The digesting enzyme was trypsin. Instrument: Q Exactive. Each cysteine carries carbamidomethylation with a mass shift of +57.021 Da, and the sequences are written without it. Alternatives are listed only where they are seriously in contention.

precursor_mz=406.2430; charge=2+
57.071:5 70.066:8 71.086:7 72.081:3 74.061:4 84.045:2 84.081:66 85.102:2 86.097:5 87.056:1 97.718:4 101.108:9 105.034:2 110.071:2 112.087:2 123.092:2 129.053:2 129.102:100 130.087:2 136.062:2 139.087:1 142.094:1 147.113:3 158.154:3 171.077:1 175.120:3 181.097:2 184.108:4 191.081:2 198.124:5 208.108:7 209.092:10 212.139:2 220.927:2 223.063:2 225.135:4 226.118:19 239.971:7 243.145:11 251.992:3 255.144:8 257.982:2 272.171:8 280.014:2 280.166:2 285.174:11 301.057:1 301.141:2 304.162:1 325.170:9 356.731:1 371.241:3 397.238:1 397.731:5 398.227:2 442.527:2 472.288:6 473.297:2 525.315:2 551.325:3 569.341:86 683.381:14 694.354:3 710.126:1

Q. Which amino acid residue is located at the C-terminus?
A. R, that is, arginine.

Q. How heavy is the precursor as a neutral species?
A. 810.471 Da, where the mass equals 2 times (m/z − 1.00728).

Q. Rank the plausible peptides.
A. {"KNPTVPR": 0.99}

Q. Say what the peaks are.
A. 175.12: y1; 272.17: y2; 371.24: y3; 472.29: y4; 569.34: y5; 285.17: y5(2+); 683.38: y6; 243.15: b2; 255.14: y2-NH3; 551.33: y5-H2O; 225.14: b2-H2O; 226.12: b2-NH3; 101.11: a1; 397.24: p-H2O(2+); 397.73: p-NH3(2+); 70.07: imm(P); 72.08: imm(V); 74.06: imm(T); 84.08: imm(K-NH3); 87.06: imm(N); 112.09: imm(R-NH3)